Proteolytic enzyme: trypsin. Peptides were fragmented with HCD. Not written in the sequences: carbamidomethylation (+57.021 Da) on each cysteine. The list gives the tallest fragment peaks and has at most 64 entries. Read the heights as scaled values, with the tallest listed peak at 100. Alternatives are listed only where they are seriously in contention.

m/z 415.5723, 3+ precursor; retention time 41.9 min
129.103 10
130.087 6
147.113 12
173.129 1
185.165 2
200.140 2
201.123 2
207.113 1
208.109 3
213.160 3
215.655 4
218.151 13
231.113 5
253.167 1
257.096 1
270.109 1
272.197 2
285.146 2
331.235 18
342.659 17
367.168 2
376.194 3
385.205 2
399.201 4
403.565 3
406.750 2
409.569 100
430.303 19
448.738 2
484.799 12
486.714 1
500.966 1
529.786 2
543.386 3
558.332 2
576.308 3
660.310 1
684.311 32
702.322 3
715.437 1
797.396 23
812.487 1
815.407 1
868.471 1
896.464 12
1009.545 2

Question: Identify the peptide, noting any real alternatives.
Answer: [Acetyl]-SFRPGDIVLAK
Conf.: 99%
Competing matches: none in contention

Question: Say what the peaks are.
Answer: 147.113 is y1 +K, 218.151 is y2 +A, 331.235 is y3 +L, 430.303 is y4 +V, 215.655 is y4 2+, 543.386 is y5 +I, 272.197 is y5 2+, 715.437 is y7 +GD, 812.487 is y8 +P, 406.750 is y8 2+, 484.799 is y9 2+ +R, 558.332 is y10 2+ +F, 702.322 is b6, 815.407 is b7 +I, 129.103 is y1-H2O, 130.087 is y1-NH3, 200.140 is y2-H2O, 201.123 is y2-NH3, 208.109 is b3-H2O 2+, 285.146 is b5-H2O 2+, 684.311 is b6-H2O, 342.659 is b6-H2O 2+, 797.396 is b7-H2O, 399.201 is b7-H2O 2+, 896.464 is b8-H2O, 448.738 is b8-H2O 2+, 1009.545 is b9-H2O, 409.569 is prec-H2O 3+, 185.165 is internal-IV-CO, 213.160 is internal-IV, 270.109 is internal-PGD

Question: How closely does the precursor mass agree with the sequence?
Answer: The calculated m/z is 415.5714, so the error is +2.1 ppm.

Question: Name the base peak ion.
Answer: The peak at m/z 409.569 is prec-H2O 3+: the whole peptide after loss of water.

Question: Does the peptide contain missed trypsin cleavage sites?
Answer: No.